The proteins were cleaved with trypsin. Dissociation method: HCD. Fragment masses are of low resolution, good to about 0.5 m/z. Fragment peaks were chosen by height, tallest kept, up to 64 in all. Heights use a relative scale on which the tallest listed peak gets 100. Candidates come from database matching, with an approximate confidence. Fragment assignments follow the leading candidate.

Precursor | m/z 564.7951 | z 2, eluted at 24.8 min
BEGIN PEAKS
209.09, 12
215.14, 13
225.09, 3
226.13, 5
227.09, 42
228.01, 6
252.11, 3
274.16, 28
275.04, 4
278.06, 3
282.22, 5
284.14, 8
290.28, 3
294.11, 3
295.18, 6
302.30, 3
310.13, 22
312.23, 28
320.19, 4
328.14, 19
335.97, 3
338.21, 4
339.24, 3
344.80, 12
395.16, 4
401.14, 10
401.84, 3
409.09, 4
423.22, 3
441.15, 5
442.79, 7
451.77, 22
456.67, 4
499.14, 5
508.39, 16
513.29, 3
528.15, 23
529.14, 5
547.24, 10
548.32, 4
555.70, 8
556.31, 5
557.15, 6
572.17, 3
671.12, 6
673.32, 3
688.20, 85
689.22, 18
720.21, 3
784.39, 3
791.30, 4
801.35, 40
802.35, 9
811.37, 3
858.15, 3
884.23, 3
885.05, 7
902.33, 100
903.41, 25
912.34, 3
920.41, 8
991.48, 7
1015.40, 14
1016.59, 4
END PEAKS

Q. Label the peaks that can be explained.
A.
312.23 → y2 +HR
528.15 → y4 +SE
688.20 → y5 +C(+57.02)
344.80 → y5++
801.35 → y6 +I
401.14 → y6++
902.33 → y7 +T
451.77 → y7++
1015.40 → y8 +L
508.39 → y8++
227.09 → b2 +IL
328.14 → b3 +T
294.11 → y2-H2O
884.23 → y7-H2O
209.09 → b2-H2O
310.13 → b3-H2O
555.70 → precursor-H2O++
529.14 → y4 iso1
689.22 → y5 iso1
802.35 → y6 iso1
903.41 → y7 iso1
1016.59 → y8 iso1

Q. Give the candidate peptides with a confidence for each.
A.
1. ILTIC(+57.02)SEHR - very high

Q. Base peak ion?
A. Peak at m/z 902.33, assigned y7: the last 7 residues (TICSEHR), charge 1+.

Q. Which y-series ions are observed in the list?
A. y2, y4, y5, y6, y7 and y8.

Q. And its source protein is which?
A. Glycolate oxidase subunit GlcD (glcD, P94535), residues 56 to 64.